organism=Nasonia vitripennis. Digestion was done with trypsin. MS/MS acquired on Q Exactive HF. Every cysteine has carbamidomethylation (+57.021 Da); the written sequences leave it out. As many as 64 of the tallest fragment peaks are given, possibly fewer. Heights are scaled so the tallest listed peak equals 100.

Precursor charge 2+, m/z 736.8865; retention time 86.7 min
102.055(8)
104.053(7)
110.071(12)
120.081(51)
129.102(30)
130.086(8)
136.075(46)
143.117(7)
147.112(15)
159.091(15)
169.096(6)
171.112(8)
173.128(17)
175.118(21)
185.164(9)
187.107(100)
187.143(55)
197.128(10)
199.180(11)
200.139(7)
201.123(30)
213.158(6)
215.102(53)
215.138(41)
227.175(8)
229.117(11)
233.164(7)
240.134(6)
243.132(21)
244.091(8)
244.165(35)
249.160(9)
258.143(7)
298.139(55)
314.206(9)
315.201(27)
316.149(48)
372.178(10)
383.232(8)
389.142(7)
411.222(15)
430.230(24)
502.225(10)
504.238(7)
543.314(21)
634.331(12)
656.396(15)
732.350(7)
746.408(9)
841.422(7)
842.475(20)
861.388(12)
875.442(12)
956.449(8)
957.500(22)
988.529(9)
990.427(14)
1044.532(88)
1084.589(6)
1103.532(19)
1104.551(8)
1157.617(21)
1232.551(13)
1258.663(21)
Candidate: DVTLSDWLLDAPK 99%
Modified residues: none | Monoisotopic mass: 1471.7559 Da | Mass error: +1.8 ppm | Explained intensity: 68% | Backbone bonds with an ion: 11 of 12 | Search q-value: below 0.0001 | Stretches of unproven order: D1-V2
Peak annotations: 129.102: y1-18, 130.086: y1-17, 147.112: y1, 159.091: immonium W, 169.096: int AP, 173.128: int VT-28, 187.107: a2, 187.143: int TL-28, 197.128: int TL-18, 199.180: int LL-28, 201.123: int VT, 215.102: b2, 215.138: int TL, 227.175: int LL, 229.117: int LD, 244.165: y2, 298.139: b3-18, 314.206: int VTL, 315.201: y3, 316.149: b3, 389.142: int SDW, 411.222: b4-18, 430.230: y4, 502.225: int LSDW, 543.314: y5, 656.396: y6, 842.475: y7, 957.500: y8, 1044.532: y9, 1157.617: y10, 1258.663: y11